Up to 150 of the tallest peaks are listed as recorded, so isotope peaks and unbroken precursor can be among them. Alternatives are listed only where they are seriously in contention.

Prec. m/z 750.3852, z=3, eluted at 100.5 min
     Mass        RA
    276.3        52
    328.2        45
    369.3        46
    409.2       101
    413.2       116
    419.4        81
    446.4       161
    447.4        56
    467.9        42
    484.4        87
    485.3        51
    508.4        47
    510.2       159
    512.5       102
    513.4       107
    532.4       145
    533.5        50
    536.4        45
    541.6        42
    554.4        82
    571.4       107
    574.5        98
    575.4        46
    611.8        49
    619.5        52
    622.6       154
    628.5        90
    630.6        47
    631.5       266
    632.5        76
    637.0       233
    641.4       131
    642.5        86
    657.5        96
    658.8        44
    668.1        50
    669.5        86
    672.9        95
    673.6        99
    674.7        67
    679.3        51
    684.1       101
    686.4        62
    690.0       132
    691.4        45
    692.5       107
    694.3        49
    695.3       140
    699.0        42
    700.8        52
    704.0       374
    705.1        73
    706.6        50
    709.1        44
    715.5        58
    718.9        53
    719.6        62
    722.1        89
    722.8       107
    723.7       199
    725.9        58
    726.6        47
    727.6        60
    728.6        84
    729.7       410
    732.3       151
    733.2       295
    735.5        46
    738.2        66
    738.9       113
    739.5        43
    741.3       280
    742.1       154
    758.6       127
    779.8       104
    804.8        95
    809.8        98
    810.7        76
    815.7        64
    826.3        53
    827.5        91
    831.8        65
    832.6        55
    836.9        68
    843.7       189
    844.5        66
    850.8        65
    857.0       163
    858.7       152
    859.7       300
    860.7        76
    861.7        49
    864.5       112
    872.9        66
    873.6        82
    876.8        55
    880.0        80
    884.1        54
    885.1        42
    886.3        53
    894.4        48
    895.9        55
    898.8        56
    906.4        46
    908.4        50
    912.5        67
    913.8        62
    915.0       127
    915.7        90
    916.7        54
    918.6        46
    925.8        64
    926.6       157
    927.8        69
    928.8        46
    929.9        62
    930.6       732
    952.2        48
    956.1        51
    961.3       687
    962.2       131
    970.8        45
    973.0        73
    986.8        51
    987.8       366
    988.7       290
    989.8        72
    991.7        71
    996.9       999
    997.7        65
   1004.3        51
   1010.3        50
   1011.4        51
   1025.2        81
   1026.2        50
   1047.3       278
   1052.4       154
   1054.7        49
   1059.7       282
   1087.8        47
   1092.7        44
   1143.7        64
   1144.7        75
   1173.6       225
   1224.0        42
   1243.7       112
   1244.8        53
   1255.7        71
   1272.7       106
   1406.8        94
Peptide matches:
1) [Carbamidomethyl]-VTYTPHVDTGDYVIVINASK (prob. 0.70)
2) other (prob. 0.30)
Assigned peaks:
y4	419.4
y5	532.4
y5 iso1	533.5
b11 2+	622.6
y6	631.5
y6 iso1	632.5
b12 2+	704.0
b14 2+	809.8
y8	843.7
y8 iso1	844.5
b15 2+	859.7
y16 2+	864.5
y17 2+	915.0
y18-H2O 2+	987.8
y18 2+	996.9
y19 2+	1047.3
b19 2+	1052.4
b11	1243.7
b11 iso1	1244.8
b12	1406.8

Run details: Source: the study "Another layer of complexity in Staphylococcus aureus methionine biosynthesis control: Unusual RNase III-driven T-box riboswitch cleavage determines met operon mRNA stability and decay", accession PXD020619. The analysed material came from Staphylococcus aureus subsp. aureus str. Newman. Digest: trypsin. Fragmentation type: CID. The fragment scans are low resolution (about ±0.5 m/z).